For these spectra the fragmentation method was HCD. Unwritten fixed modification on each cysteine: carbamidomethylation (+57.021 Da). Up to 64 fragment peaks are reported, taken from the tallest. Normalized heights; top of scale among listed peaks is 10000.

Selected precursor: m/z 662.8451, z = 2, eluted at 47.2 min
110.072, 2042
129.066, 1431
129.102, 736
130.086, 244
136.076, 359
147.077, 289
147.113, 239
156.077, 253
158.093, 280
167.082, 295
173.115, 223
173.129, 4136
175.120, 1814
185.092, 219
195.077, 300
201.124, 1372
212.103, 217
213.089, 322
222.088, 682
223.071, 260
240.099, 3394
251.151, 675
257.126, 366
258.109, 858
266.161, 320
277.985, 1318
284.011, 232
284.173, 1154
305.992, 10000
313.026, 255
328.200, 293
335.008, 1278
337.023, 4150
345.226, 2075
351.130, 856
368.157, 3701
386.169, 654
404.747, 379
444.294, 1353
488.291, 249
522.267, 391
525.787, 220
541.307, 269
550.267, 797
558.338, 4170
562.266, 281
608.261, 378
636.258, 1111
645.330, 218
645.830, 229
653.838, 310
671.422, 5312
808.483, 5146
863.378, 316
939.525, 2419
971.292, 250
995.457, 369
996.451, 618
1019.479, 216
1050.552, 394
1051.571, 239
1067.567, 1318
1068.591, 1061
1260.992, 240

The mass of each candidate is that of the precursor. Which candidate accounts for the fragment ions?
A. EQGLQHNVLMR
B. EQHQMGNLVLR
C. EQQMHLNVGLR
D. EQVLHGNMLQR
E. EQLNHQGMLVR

Selected: C, EQQMHLNVGLR.

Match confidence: almost certain
Identified fragments:
y6	671.422
y7	808.483
y5	558.338
b3-18	368.157
b2-18	240.099
y8	939.525
y3	345.226
imm H	110.072
y1	175.120
y4	444.294
b5-18	636.258
b2	258.109
HL internal	251.151
b3	386.169
y9-17	1050.552
y7^2+	404.747
QQ internal	257.126
p-18^2+	653.838
y3-17	328.200
y1-17	158.093
y5-17	541.307
y9-17^2+	525.787
b9-18	1019.479